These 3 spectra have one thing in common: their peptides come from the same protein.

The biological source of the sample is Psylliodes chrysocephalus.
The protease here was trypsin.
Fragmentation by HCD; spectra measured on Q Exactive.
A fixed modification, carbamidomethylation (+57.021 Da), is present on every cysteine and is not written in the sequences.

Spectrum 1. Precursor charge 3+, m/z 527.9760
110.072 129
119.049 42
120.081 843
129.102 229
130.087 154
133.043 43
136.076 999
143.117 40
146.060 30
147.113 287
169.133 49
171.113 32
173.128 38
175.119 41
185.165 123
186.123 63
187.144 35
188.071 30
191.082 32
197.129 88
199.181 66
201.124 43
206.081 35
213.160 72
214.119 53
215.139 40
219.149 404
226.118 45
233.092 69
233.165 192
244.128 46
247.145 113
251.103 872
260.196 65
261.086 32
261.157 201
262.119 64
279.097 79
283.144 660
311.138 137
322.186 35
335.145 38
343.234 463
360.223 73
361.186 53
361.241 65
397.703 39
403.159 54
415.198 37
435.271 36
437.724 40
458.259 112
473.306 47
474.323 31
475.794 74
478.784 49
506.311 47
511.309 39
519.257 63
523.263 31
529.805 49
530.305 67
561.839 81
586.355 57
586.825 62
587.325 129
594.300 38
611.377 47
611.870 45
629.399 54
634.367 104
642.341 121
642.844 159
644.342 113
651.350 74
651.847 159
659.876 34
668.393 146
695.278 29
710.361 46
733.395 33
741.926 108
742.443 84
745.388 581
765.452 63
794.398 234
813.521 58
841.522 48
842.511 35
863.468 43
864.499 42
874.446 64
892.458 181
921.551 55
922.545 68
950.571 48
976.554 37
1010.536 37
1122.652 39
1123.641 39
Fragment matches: 147.113: y1 +K, 261.157: y2 +N, 360.223: y3 +V, 473.306: y4 +I, 629.399: y6 +GV, 813.521: y8 +AL, 950.571: y9 +H, 475.794: y9(2+), 511.309: y10(2+) +A, 1122.652: y11 +T, 561.839: y11(2+), 611.377: y12(2+) +V, 668.393: y13(2+) +N, 741.926: y14(2+) +F, 247.145: b2 +VF, 361.186: b3 +N, 1010.536: b10, 129.102: y1-H2O, 130.087: y1-NH3, 244.128: y2-NH3, 659.876: y13-NH3(2+), 219.149: a2, 322.186: HAL internal, 110.072: imm. H, 120.081: imm. F
Putative peptide: VFNVTAHALGVIVNK - 0.99

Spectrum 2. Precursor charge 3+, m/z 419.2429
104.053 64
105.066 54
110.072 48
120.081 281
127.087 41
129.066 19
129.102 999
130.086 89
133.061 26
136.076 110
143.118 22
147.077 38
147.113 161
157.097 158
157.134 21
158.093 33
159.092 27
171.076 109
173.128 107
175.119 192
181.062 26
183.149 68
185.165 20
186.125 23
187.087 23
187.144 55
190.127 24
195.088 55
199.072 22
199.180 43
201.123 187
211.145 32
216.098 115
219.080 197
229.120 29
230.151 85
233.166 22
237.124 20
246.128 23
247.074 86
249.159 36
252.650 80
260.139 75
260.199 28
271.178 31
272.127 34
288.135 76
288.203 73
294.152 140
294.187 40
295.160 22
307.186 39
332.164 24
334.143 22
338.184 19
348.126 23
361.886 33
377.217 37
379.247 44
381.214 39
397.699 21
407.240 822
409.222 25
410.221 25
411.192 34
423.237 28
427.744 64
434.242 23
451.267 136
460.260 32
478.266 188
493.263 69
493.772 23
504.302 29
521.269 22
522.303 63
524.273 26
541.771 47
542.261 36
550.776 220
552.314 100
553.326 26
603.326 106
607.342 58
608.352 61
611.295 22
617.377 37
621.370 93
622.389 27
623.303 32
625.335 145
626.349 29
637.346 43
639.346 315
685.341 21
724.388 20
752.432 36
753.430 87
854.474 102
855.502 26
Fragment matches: 175.119: y1 +R, 288.203: y2 +L, 451.267: y3 +Y, 552.314: y4 +T, 639.346: y5 +S, 752.432: y6 +L, 195.088: b2 +HG, 407.240: b4 +VI, 252.650: b5(2+) +P, 617.377: b6 +L, 158.093: y1-NH3, 271.178: y2-NH3, 434.242: y3-NH3, 379.247: a4, 110.072: imm. H, 136.076: imm. Y
Putative peptide: HGVIPLSTYLR - 0.99
Probably co-isolated: GVDMTKFPSFK, 3+, precursor 419.55. Ions: 147.113: y1, 157.097: b2, 272.127: b3, 381.214: y3, 478.266: y4, 625.335: y5, 753.430: y6, 854.474: y7

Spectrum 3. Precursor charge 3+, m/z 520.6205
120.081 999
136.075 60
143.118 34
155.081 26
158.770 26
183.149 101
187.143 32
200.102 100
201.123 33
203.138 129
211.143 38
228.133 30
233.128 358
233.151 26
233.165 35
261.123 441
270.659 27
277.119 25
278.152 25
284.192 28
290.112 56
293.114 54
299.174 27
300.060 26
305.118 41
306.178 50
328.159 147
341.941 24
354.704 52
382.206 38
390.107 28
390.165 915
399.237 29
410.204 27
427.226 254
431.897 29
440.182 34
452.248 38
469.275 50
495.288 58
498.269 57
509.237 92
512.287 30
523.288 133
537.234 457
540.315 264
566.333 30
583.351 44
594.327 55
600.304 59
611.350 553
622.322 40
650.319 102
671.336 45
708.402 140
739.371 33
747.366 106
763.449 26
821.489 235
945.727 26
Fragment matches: 203.138: y2 +IA, 739.371: y6, 200.102: b3 +AGA, 328.159: b4 +Q, 427.226: b5 +V, 540.315: b6 +L, 611.350: b7 +A, 708.402: b8 +P, 821.489: b9 +I, 410.204: b5-NH3, 523.288: b6-NH3, 594.327: b7-NH3, 399.237: a5, 583.351: a7, 183.149: PI-CO internal, 211.143: PI internal, 228.133: QV internal, 233.128: PY-CO internal, 261.123: PY internal, 277.119: EF internal, 293.114: YE internal, 390.165: PYE internal, 440.182: YEF internal, 537.234: PYEF internal, 600.304: PIPYE internal, 650.319: PYEFI internal, 747.366: PIPYEF internal, 120.081: imm. F, 136.075: imm. Y
Putative peptide: AGAQVLAPIPYEFIA - 0.99

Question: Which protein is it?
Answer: Large ribosomal subunit protein eL21 (PSYICH_LOCUS839, A0A9P0G1U1).

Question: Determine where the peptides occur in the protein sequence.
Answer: HGVIPLSTYLR (22-32), VFNVTAHALGVIVNK (64-78), AGAQVLAPIPYEFIA (145-159).

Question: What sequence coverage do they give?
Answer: Coverage by residue: 41 of 159 (26%).